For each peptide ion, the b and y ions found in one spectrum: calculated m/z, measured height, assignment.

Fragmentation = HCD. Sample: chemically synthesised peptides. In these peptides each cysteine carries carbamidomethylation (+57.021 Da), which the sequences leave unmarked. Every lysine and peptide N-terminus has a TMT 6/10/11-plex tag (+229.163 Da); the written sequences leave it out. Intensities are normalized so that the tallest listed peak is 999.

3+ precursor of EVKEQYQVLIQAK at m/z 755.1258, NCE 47
359.21	849	b1
376.28	999	y1
408.27	150	b3(2+)
447.31	759	y2
458.28	579	b2
472.79	509	b4(2+)
536.82	959	b5(2+)
575.37	470	y3
618.36	579	b6(2+)
660.40	110	y9(2+)
682.38	629	b7(2+)
688.46	210	y4
731.92	70	b8(2+)
788.46	140	b9(2+)
801.54	100	y5
815.54	80	b3
900.61	40	y6
944.58	80	b4
1072.64	120	b5

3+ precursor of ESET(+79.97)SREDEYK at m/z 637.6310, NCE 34
359.21	80	b1
376.28	250	y1
446.24	40	b2
500.22	40	b6(2+)
534.78	70	y6(2+)
539.34	300	y2
564.74	90	b7(2+)
575.29	180	b3
578.30	999	y7(2+)
622.26	70	b8(2+)
668.38	350	y3
783.41	90	y4
912.45	100	y5

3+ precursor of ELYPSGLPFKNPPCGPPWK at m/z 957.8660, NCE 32
359.21	287	b1
376.28	233	y1
378.73	41	y4(2+)
472.30	383	b2
535.79	55	y7(2+)
562.36	14	y2
584.31	753	y8(2+)
635.36	630	b3
641.33	41	y9(2+)
659.41	68	y3
732.41	14	b4
756.46	219	y4
795.97	329	b10(2+)
813.48	137	y5
819.45	41	b5
819.96	96	y10(2+)
852.99	999	b11(2+)
876.47	123	b6
893.50	41	y11(2+)
901.52	137	b12(2+)
942.02	356	y12(2+)
973.51	68	y6
989.55	246	b7
998.57	14	y13(2+)
1027.08	27	y14(2+)
1030.06	27	b14(2+)
1058.57	110	b15(2+)
1070.57	287	y7
1119.12	356	y16(2+)
1167.62	465	y8
1200.65	82	y17(2+)
1233.67	41	b9
1257.19	41	y18(2+)
1281.66	68	y9
1704.97	27	b11

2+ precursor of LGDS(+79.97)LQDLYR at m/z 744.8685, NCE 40
175.12	759	y1
338.18	140	y2
343.25	440	b1
400.28	130	b2
451.27	999	y3
515.30	559	b3
566.29	90	y4
694.35	60	y5
807.44	140	y6
1038.47	50	b7

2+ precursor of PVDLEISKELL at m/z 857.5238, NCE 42
327.22	40	b1
426.29	230	b2
541.32	999	b3
654.40	190	b4
670.91	70	b8(2+)
731.49	100	y4
735.43	130	b9(2+)
783.45	500	b5
791.98	40	b10(2+)
818.52	210	y5
896.53	160	b6
931.60	100	y6
983.56	70	b7
1060.65	60	y7
1173.73	90	y8
1288.76	40	y9
1387.82	10	y10

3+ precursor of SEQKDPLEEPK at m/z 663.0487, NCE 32
376.28	30	y1
473.33	182	y2
523.80	999	b5(2+)
602.37	61	y3
628.87	61	b7(2+)
693.39	91	b8(2+)
731.41	30	y4
757.91	121	b9(2+)
941.55	363	y6
1046.59	30	b5

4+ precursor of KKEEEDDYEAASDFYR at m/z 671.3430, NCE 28
175.12	30	y1
338.18	30	y2
358.58	20	b3(3+)
379.68	20	y6(2+)
401.60	20	b4(3+)
415.20	10	y7(2+)
444.61	30	b5(3+)
482.95	230	b6(3+)
485.25	160	y3
521.29	669	b7(3+)
575.65	270	b8(3+)
600.28	120	y4
601.89	20	b4(2+)
618.66	999	b9(3+)
642.34	619	b10(3+)
666.02	260	b11(3+)
687.31	400	y5
695.03	40	b12(3+)
723.92	40	b6(2+)
733.37	110	b13(3+)
758.35	280	y6
781.44	160	b7(2+)
829.38	310	y7
836.75	10	b15(3+)
862.97	100	b8(2+)
927.49	160	b9(2+)
958.43	80	y8
963.01	80	b10(2+)
998.53	20	b11(2+)
1099.56	10	b13(2+)
1121.49	60	y9
1236.52	20	y10

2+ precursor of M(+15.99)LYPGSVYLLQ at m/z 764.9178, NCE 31
147.08	460	y1
260.16	250	y2
490.29	60	b2
653.35	669	b3
807.43	70	b5
894.46	420	b6
993.53	999	b7
1156.59	629	b8
1269.68	270	b9

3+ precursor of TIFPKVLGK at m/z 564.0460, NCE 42
331.22	999	b1
376.28	230	y1
433.30	629	y2
444.30	729	b2
501.86	50	y5(2+)
523.34	260	b5(2+)
546.38	529	y3
550.38	869	y6(2+)
572.88	190	b6(2+)
591.37	500	b3
623.92	360	y7(2+)
629.42	110	b7(2+)
645.45	270	y4
657.93	40	b8(2+)
680.46	120	y8(2+)
688.42	30	b4
1002.71	30	y5
1045.68	10	b5
1099.76	140	y6
1246.83	20	y7

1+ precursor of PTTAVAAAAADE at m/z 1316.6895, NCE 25
428.27	100	b2
529.32	150	b3
547.24	10	y6
600.36	360	b4
699.42	819	b5
770.46	799	b6
841.50	909	b7
912.54	999	b8
983.57	909	b9
1054.61	589	b10
1169.64	589	b11

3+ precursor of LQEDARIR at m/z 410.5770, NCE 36
175.12	180	y1
222.66	10	y3(2+)
258.17	999	y4(2+)
288.20	110	y2
315.69	40	y5(2+)
343.25	160	b1
444.24	30	y7(2+)
471.31	110	b2
471.76	30	b6(2+)
515.34	20	y4
600.36	60	b3
715.38	240	b4
786.42	10	b5

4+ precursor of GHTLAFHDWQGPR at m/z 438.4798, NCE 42
136.59	20	y2(2+)
175.12	519	y1
212.63	549	b2(2+)
263.15	569	b3(2+)
272.17	200	y2
287.19	799	b1
319.69	340	b4(2+)
329.19	809	y3
355.21	380	b5(2+)
424.25	999	b2
428.75	20	b6(2+)
448.21	250	y7(2+)
457.25	549	y4
521.75	20	y8(2+)
525.30	390	b3
554.79	50	b8(2+)
638.38	230	b4
643.33	629	y5
709.42	260	b5
758.36	410	y6
856.49	100	b6
895.42	90	y7
1042.49	30	y8

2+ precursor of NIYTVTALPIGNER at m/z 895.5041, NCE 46
175.12	310	y1
304.16	50	y2
344.21	999	b1
418.20	30	y3
435.25	10	y8(2+)
457.30	360	b2
475.23	80	y4
588.31	20	y5
620.36	240	b3
667.36	10	y12(2+)
685.36	110	y6
721.41	200	b4
798.45	20	y7
820.48	60	b5
869.48	30	y8
921.52	50	b6
970.53	20	y9
992.56	20	b7
1069.60	20	y10
1170.65	10	y11
1333.71	10	y12

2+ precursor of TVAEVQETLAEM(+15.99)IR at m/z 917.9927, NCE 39
175.12	609	y1
288.20	150	y2
331.22	789	b1
430.29	539	b2
501.32	509	b3
630.37	999	b4
729.43	549	b5
857.49	340	b6
986.54	250	b7
1087.58	210	b8
1200.67	110	b9
1271.70	320	b10
1400.75	90	b11